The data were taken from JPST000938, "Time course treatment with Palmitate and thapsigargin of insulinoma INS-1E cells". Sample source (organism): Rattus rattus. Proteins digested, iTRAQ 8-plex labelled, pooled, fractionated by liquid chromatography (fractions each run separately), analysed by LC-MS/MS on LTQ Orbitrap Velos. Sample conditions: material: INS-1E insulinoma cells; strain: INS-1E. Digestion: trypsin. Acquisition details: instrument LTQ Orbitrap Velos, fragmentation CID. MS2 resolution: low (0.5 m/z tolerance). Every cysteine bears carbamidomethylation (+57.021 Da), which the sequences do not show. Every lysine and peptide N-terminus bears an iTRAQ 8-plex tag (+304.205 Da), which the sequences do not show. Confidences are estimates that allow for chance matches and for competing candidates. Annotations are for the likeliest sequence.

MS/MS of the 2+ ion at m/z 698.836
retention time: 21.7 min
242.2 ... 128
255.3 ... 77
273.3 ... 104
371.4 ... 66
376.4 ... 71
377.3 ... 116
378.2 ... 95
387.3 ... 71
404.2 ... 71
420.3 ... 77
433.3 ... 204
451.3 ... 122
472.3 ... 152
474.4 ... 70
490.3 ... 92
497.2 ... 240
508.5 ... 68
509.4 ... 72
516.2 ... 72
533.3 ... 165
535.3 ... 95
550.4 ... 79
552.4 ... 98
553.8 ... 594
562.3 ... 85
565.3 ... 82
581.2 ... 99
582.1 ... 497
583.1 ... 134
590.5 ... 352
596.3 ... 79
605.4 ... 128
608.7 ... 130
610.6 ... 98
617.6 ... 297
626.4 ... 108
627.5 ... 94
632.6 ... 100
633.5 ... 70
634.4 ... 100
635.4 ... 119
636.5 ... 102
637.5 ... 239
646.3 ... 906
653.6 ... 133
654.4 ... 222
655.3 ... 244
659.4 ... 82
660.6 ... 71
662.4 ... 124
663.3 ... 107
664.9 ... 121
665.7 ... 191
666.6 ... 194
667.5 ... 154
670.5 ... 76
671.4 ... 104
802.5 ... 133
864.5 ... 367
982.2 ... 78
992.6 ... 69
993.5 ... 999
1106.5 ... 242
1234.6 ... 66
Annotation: 404.2 -> y4; 533.3 -> y5; 433.3 -> b1; 490.3 -> b2; 605.4 -> b3; 864.5 -> b5; 993.5 -> b6; 1106.5 -> b7; 1234.6 -> b8; 273.3 -> y3-H2O; 387.3 -> y4-NH3; 516.2 -> y5-NH3; 472.3 -> b2-H2O
Candidates:
1) QGDCVELQGS 0.99
Modifications: only the fixed ones
Calculated monoisotopic mass: 1395.6607 Da
Intensity explained: 26%
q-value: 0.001
Source protein: 7-methylguanosine phosphate-specific 5'-nucleotidase (Nt5c3b, Q6AYP7)
Location: 291-300
Precursor neutral mass: 1395.657 Da
Order taken from the database: C4-V5, G9-S10